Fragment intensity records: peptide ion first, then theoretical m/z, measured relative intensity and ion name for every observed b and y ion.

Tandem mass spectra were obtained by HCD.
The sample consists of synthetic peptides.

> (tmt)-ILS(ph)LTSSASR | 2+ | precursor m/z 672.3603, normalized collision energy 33
175.119(60)(y1) 262.151(10)(y2)
333.188(7)(y3) 343.254(100)(b1)
420.220(20)(y4) 456.338(51)(b2)
507.252(25)(y5) 608.300(15)(y6)
721.384(54)(y7) 888.382(5)(y8)

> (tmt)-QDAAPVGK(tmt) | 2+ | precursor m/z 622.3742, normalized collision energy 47
358.229(19)(b1) 376.276(16)(y1)
433.297(40)(y2) 473.256(100)(b2)
532.366(10)(y3) 544.293(60)(b3)
615.330(38)(b4) 629.418(52)(y4)
700.456(14)(y5) 712.383(7)(b5)
771.493(10)(y6) 811.451(4)(b6)
886.520(5)(y7)

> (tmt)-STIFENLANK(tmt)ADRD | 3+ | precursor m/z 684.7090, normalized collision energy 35
134.045(5)(y1) 290.146(100)(y2)
317.202(21)(b1) 405.173(5)(y3)
417.238(5)(y5(2+)) 418.250(27)(b2)
474.259(5)(y6(2+)) 476.210(9)(y4)
509.778(11)(y7(2+)) 531.334(45)(b3)
566.320(7)(y8(2+)) 623.341(23)(y9(2+))
678.402(32)(b4) 761.397(21)(y11(2+))
788.959(9)(b10(2+)) 807.445(41)(b5)
817.939(11)(y12(2+)) 868.462(9)(y13(2+))
881.991(38)(b12(2+)) 921.488(38)(b6)
947.511(25)(y6) 1018.548(11)(y7)
1034.572(5)(b7) 1245.675(5)(y9)

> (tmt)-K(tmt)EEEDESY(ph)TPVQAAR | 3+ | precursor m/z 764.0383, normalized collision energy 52
175.119(100)(y1) 246.156(18)(y2)
294.218(6)(b1(2+)) 317.193(18)(y3)
358.739(14)(b2(2+)) 423.260(21)(b3(2+))
445.252(24)(y4) 487.782(11)(b4(2+))
544.320(13)(y5) 545.295(78)(b5(2+))
587.428(9)(b1) 609.816(21)(b6(2+))
641.373(26)(y6) 653.332(19)(b7(2+))
742.421(6)(y7) 1089.583(6)(b5)

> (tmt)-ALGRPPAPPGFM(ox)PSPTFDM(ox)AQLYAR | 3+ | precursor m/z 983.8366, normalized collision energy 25
175.119(34)(y1) 301.207(30)(b1)
314.211(6)(b4(2+)) 409.219(9)(y3)
414.291(17)(b2) 446.782(36)(b7(2+))
471.313(4)(b3) 495.308(18)(b8(2+))
522.303(10)(y4) 543.835(2)(b9(2+))
572.345(10)(b10(2+)) 627.414(19)(b4)
645.880(43)(b11(2+)) 650.362(11)(y5)
664.819(25)(y11(2+)) 719.397(100)(b12(2+))
721.399(17)(y6) 756.861(14)(y13(2+))
767.924(5)(b13(2+)) 811.440(59)(b14(2+))
868.435(40)(y7) 892.557(29)(b7)
910.490(12)(b16(2+))

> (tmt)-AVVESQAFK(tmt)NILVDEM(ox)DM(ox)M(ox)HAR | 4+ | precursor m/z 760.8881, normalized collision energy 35
175.119(31)(y1) 246.156(23)(y2)
301.207(20)(b1) 339.147(3)(y5(2+))
383.215(17)(y3) 400.276(42)(b2)
499.344(55)(b3) 530.250(6)(y4)
628.387(81)(b4) 677.286(5)(y5)
709.924(48)(b9(2+)) 715.419(29)(b5)
766.945(100)(b10(2+)) 823.488(48)(b11(2+))
843.477(23)(b6) 880.030(39)(b12(2+))
914.514(30)(b7) 929.564(11)(b13(2+))
987.077(23)(b14(2+)) 1051.599(9)(b15(2+))
1061.583(12)(b8)

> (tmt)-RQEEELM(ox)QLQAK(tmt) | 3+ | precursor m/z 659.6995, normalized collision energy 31
193.639(1)(b1(2+)) 288.189(4)(y3(2+))
322.190(7)(b3(2+)) 344.731(2)(y4(2+))
376.276(35)(y1) 386.271(2)(b1)
386.711(8)(b4(2+)) 408.761(1)(y5(2+))
447.313(79)(y2) 451.232(27)(b5(2+))
482.278(3)(y6(2+)) 507.775(24)(b6(2+))
575.371(98)(y3) 581.292(44)(b7(2+))
645.321(100)(b8(2+)) 688.456(43)(y4)
701.864(64)(b9(2+)) 765.893(41)(b10(2+))
801.411(11)(b11(2+)) 816.514(22)(y5)
901.458(13)(b5) 963.549(2)(y6)
1014.542(12)(b6) 1161.577(8)(b7)
1289.636(3)(b8)

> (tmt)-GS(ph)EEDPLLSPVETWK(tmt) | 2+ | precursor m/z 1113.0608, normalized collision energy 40
287.192(24)(b1) 376.276(100)(y1)
454.190(5)(b2) 562.355(31)(y2)
663.403(38)(y3) 712.275(5)(b4)
792.445(23)(y4) 827.302(31)(b5)
988.567(41)(y6) 1075.599(21)(y7)
1188.683(9)(y8) 1398.819(27)(y10)

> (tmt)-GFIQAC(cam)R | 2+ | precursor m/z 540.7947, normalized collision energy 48
175.119(49)(y1) 287.192(34)(b1)
335.150(7)(y2) 406.187(9)(y3)
434.260(100)(b2) 534.245(6)(y4)
547.344(45)(b3) 647.329(2)(y5)
675.403(24)(b4) 746.440(3)(b5)
794.398(2)(y6)

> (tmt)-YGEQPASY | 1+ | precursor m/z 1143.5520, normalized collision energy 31
182.081(1)(y1) 269.113(3)(y2)
393.234(17)(b1) 437.203(8)(y4)
450.255(10)(b2) 565.262(1)(y5)
579.298(75)(b3) 707.356(100)(b4)
804.409(10)(b5) 875.446(18)(b6)
962.478(14)(b7)

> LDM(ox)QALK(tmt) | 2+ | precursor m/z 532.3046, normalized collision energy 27
229.118(5)(b2) 344.731(2)(y4(2+))
376.154(20)(b3) 376.276(86)(y1)
418.249(45)(y5(2+)) 475.763(11)(y6(2+))
489.360(100)(y2) 504.212(13)(b4)
560.397(74)(y3) 575.249(25)(b5)
688.333(6)(b6) 688.456(33)(y4)
835.491(2)(y5) 950.518(1)(y6)

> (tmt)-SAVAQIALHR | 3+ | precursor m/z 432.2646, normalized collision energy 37
156.593(2)(y2(2+)) 175.119(100)(y1)
213.135(3)(y3(2+)) 248.653(3)(y4(2+))
312.178(14)(y2) 317.202(9)(b1)
388.239(54)(b2) 425.262(20)(y3)
487.308(61)(b3) 496.299(52)(y4)
558.345(48)(b4) 609.383(24)(y5)
686.403(30)(b5) 737.442(6)(y6)
799.488(1)(b6) 808.479(2)(y7)

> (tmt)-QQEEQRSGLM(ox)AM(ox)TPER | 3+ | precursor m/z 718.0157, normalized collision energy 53
175.119(100)(y1) 304.162(6)(y2)
358.229(49)(b1) 401.214(89)(y3)
486.287(35)(b2) 502.262(14)(y4)
514.770(7)(b6(2+)) 558.286(2)(b7(2+))
586.797(13)(b8(2+)) 615.330(34)(b3)
643.339(11)(b9(2+)) 744.373(27)(b4)
872.431(12)(b5) 1028.532(1)(b6)

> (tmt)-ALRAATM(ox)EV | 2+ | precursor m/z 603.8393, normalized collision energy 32
118.086(7)(y1) 247.129(11)(y2)
301.207(19)(b1) 321.218(9)(b4(2+))
356.737(14)(b5(2+)) 394.164(14)(y3)
407.261(16)(b6(2+)) 414.291(10)(b2)
480.779(24)(b7(2+)) 495.212(8)(y4)
545.300(100)(b8(2+)) 566.249(4)(y5)
570.393(9)(b3) 712.467(6)(b5)
793.387(3)(y7) 906.471(4)(y8)